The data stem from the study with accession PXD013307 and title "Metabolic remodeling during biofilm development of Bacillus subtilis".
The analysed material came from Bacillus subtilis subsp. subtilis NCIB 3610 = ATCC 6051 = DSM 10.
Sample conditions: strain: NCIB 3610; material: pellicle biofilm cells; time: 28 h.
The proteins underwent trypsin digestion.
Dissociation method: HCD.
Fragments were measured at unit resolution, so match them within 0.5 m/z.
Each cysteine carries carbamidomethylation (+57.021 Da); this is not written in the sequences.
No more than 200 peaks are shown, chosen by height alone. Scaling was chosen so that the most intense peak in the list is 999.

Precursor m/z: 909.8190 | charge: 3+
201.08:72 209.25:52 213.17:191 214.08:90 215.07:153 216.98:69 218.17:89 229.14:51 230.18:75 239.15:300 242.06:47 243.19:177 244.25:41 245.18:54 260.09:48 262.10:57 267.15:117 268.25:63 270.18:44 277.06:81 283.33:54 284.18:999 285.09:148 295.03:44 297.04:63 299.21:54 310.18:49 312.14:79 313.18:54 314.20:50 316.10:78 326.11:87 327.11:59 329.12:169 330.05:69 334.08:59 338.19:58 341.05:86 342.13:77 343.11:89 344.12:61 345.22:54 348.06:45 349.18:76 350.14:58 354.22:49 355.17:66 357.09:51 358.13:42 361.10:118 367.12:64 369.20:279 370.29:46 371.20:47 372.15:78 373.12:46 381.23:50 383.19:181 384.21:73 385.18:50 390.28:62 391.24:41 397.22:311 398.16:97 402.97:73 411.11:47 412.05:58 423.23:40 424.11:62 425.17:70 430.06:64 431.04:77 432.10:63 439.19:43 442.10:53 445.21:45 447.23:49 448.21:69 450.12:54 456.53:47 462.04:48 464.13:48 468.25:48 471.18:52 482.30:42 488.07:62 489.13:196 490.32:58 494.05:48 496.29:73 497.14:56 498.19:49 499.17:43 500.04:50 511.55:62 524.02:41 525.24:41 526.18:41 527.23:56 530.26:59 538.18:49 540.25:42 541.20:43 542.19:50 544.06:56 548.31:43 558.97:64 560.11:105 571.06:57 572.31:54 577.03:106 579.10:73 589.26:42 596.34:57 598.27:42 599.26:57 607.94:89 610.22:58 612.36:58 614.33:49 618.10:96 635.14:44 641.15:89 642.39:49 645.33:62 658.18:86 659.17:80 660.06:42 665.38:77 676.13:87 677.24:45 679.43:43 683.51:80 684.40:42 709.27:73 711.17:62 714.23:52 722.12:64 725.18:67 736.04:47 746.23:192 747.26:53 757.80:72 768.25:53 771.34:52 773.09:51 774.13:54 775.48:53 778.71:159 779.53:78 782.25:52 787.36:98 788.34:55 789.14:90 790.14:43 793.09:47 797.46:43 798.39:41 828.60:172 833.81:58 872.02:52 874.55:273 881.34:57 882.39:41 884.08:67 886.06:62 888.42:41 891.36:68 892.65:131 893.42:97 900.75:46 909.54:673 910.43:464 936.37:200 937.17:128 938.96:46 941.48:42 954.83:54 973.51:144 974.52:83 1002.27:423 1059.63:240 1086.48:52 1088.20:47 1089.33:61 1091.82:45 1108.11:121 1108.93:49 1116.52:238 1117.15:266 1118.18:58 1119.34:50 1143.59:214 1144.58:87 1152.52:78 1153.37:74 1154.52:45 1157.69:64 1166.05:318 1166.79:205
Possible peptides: {"IAVIVNDMSEVNIDAGLVKQEGGLSR": 0.99}
PTMs: none
Formula: C116H199N33O40S
Calculated monoisotopic mass: 2726.4273 Da
Precursor mass error: +2.9 ppm
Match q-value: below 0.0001
Source protein: Zinc chaperone YciC (yciC, P94400)
Observed mass: 2726.435 Da
Ions assigned: 262.10 y2, 489.13 y5, 618.10 y6, 746.23 y7, 874.55 y8, 973.51 y9, 1143.59 y11, 607.94 y12(2+), 828.60 y16(2+), 936.37 y18(2+), 1002.27 y19(2+), 1059.63 y20(2+), 1116.52 y21(2+), 1166.05 y22(2+), 284.18 b3, 397.22 b4, 496.29 b5, 369.20 a4, 398.16 b4 isotope, 490.32 y5 isotope, 747.26 y7 isotope, 974.52 y9 isotope, 1144.58 y11 isotope